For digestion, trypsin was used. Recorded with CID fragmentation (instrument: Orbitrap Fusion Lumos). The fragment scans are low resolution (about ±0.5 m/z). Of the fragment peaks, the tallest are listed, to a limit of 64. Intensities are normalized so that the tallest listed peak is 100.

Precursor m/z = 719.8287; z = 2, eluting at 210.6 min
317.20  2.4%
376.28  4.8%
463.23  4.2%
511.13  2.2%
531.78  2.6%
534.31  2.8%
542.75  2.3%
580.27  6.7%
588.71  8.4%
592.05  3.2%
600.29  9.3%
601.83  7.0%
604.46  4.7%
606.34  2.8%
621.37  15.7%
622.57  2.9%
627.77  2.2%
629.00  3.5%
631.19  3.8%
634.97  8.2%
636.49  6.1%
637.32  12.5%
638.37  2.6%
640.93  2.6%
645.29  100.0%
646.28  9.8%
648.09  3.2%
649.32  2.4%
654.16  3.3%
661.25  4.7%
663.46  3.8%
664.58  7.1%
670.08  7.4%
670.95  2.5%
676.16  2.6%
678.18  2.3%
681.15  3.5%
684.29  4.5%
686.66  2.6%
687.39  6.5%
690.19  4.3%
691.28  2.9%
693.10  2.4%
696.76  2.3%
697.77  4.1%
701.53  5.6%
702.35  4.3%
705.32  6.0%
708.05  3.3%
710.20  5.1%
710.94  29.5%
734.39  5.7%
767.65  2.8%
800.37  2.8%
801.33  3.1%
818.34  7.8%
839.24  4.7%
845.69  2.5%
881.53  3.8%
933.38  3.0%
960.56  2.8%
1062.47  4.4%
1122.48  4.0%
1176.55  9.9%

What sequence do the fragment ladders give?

The precursor m/z of 719.8287 at charge 2+ translates to a neutral mass of 1437.643 Da.

y ions in order from the C-terminus, measured from water plus a proton (19.018):
y? 621.37: +602.35 = residues not identified by this step
y? 839.24: +217.87 = maybe A + F, or A + M(+15.99), or M + S; order not shown
y? 1122.48: +283.24 = maybe P + W; order not shown
Spacing between the final y ion and MH+: 316.17 = S with the terminal +229.16

Reading the b ions from the N-terminus, with a proton (1.007) as the start:
b1 317.20: +316.19 = S with the terminal +229.16
b3 600.29: +283.09 = maybe P + W; order not shown
b4 687.39: +87.10 = S
b5 818.34: +130.95 = M
b6 933.38: +115.04 = D
b7 1062.47: +129.09 = E
b8 1176.55: +114.08 = N
Difference between MH+ less water and the last b ion: 244.09 = maybe D + E, or F + P, or L/I + M, or M(+15.99) + P; order not shown

These steps get as far as (tmt)-S(283.09 Da)SMDEN(244.09 Da), leaving the gaps open.

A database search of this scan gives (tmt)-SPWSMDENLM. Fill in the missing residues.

283.09: PW, 283.132 by calculation
244.09: LM, 244.125 by calculation
Total: 1437.647 Da calculated, 1437.643 Da from the precursor.

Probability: 99%
Explained peaks:
317.20 b1
600.29 b3
621.37 y5
622.57 y5 isotope
687.39 b4
710.94 prec-H2O^2+
800.37 b5-H2O
818.34 b5
839.24 y7
933.38 b6
1062.47 b7
1122.48 y9
1176.55 b8